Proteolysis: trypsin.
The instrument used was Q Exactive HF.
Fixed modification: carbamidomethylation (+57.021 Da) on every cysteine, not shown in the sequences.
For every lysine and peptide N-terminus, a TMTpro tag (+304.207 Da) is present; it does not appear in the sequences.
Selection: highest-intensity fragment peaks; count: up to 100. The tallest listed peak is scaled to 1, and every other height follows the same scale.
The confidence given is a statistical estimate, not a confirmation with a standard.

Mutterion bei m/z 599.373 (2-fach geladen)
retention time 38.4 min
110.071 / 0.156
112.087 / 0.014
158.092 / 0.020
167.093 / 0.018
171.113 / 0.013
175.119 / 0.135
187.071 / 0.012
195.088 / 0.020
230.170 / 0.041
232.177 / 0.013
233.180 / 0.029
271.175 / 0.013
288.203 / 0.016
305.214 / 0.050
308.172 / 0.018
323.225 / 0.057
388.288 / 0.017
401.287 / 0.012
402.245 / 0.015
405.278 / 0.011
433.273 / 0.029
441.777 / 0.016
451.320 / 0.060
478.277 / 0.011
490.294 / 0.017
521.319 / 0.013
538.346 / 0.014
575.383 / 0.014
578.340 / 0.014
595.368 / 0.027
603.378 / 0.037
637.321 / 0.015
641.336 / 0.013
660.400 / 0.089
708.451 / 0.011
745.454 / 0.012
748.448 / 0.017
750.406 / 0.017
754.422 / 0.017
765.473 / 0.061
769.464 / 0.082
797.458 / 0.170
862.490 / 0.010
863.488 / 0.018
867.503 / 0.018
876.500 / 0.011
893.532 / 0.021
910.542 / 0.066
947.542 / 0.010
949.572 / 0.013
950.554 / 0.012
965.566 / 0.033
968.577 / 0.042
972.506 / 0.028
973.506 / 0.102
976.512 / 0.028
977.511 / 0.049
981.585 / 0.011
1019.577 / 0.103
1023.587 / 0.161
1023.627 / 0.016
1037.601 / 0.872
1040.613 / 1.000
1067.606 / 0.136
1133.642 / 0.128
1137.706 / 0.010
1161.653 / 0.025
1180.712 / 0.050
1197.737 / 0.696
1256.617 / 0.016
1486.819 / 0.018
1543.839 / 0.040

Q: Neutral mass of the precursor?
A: Take the m/z, subtract 1.00728, multiply what remains by 2, and you get 1196.731 Da.

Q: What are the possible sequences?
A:
- QGIGHLLR (0.99)

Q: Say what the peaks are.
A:
175.12 → y1
288.20 → y2
401.29 → y3
538.35 → y4
595.37 → y5
708.45 → y6
765.47 → y7
433.27 → b1
490.29 → b2
603.38 → b3
660.40 → b4
797.46 → b5
910.54 → b6
1023.63 → b7
158.09 → y1-NH3
271.18 → y2-NH3
521.32 → y4-NH3
578.34 → y5-NH3
748.45 → y7-NH3
405.28 → a1
575.38 → a3
769.46 → a5
1197.74 → precursor
110.07 → imm. H
112.09 → imm. R-NH3
305.21 → tag ion

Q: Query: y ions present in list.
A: y1, y2, y3, y4, y5, y6 and y7.